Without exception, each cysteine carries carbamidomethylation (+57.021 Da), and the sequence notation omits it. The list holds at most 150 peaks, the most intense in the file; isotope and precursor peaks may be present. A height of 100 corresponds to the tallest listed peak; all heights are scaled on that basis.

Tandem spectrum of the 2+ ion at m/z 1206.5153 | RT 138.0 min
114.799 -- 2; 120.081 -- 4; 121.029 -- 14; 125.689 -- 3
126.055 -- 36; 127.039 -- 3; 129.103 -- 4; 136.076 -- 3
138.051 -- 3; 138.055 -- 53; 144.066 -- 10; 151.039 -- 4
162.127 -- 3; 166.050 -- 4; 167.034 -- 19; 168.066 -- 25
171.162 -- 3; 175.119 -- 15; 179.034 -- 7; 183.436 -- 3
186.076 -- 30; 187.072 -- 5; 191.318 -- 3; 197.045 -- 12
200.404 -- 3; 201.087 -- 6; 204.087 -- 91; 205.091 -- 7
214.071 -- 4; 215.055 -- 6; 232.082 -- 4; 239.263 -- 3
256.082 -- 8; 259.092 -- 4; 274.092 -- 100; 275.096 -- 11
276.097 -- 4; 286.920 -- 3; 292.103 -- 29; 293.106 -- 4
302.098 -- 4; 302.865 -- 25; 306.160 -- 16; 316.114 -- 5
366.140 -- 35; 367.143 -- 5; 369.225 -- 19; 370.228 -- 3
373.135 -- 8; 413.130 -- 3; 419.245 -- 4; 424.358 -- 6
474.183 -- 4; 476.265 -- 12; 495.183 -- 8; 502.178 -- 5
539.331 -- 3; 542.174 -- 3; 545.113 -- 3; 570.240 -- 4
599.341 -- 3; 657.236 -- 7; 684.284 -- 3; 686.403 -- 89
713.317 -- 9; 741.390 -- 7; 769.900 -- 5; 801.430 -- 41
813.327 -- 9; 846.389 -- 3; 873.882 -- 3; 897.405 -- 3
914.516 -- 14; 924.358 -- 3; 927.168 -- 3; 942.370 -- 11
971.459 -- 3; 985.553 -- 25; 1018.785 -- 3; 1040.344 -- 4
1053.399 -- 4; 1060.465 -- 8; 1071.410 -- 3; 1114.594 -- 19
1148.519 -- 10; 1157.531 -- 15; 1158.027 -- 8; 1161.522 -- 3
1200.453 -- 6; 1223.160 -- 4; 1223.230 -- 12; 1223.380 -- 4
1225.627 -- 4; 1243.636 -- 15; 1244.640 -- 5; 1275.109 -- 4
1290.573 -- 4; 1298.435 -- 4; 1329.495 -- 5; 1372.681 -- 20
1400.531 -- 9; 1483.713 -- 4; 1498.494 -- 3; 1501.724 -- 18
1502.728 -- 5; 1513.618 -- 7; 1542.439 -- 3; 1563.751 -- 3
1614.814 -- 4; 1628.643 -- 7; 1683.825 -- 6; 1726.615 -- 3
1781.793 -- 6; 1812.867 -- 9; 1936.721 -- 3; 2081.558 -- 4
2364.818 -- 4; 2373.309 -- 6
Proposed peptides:
  GEDAEES(+79.97)LEEEEALDPLGIMR - 99%
PTMs: phosphorylation on S7 | Molecular formula: C96H155N24O44PS | Precursor error: +3.0 ppm | Share of listed intensity explained: 37% | Backbone bonds with an ion: 18 of 20 | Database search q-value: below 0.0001 | From protein: HCLS1-binding protein 3 (HS1BP3, Q53T59) | Position in protein: 188-208 | Order taken from the database: G1-E2, P16-L17
Fragment ions: 175.119 (y1), 187.072 (b2), 302.098 (b3), 306.160 (y2), 316.114 (internal EDA), 373.135 (b4), 419.245 (y3), 474.183 (a5), 476.265 (y4), 502.178 (b5), 686.403 (y6), 801.430 (y7), 813.327 (b8-H3PO4), 914.516 (y8), 942.370 (b9-H3PO4), 971.459 (y17-H3PO4^2), 985.553 (y9), 1040.344 (b9), 1071.410 (b10-H3PO4), 1114.594 (y10), 1157.531 (precursor-H3PO4^2), 1158.027 (precursor-H3PO4^2 13C), 1200.453 (b11-H3PO4), 1225.627 (y11-H2O), 1243.636 (y11), 1244.640 (y11 13C), 1298.435 (b11), 1329.495 (b12-H3PO4), 1372.681 (y12), 1400.531 (b13-H3PO4), 1483.713 (y13-H2O), 1501.724 (y13), 1502.728 (y13 13C), 1513.618 (b14-H3PO4), 1614.814 (y14), 1628.643 (b15-H3PO4), 1683.825 (y15-H3PO4), 1726.615 (b15), 1781.793 (y15), 1812.867 (y16-H3PO4)

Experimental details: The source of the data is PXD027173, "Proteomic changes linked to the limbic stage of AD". Sample: Homo sapiens. The sample: material: brain tissue, entorhinal cortex; clinical group: Alzheimer's disease (Braak stage III-IV); extract: Fe(III)-IMAC phosphopeptide enrichment. Enzyme used for proteolysis: trypsin. Spectra from Q Exactive HF, fragmentation method HCD.